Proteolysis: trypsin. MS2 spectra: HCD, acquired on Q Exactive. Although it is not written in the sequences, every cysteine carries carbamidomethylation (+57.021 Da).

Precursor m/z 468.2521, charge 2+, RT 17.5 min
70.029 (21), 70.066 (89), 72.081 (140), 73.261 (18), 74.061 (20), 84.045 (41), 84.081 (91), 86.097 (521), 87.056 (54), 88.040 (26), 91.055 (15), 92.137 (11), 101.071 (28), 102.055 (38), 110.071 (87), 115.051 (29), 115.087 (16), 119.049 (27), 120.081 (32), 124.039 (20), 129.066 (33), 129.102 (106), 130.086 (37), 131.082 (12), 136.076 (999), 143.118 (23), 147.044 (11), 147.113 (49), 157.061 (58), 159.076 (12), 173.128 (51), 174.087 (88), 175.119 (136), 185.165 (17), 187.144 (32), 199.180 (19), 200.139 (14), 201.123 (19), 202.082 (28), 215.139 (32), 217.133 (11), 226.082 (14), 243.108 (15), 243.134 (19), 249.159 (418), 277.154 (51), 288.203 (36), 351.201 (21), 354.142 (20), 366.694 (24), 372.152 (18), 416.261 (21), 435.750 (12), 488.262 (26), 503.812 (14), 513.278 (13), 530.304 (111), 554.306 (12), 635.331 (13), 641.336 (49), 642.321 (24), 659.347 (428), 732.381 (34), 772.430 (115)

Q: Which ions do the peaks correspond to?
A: 84.045 imm(E-H2O); 86.097 imm(L/I); 87.056 imm(N); 101.071 imm(Q); 102.055 imm(E); 136.076 imm(Y); 175.119 y1; 215.139 int(LE-CO); 243.108 int(NQ); 243.134 int(LE); 249.159 a2; 277.154 b2; 288.203 y2; 354.142 int(ENQ-H2O); 372.152 int(ENQ); 416.261 y3; 513.278 y4-NH3; 530.304 y4; 641.336 y5-H2O; 642.321 y5-NH3; 659.347 y5; 772.430 y6

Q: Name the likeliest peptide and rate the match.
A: YLENQLR, 90% or YLENQIR, 10%
I/L variants: identical fragment masses.

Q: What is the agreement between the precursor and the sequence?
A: The theoretical m/z is 468.2509, which gives an error of +2.6 ppm.

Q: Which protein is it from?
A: GTPase Der (der, A3DE77, Acetivibrio thermocellus), residues 414 to 420 (shared; other genes: 1).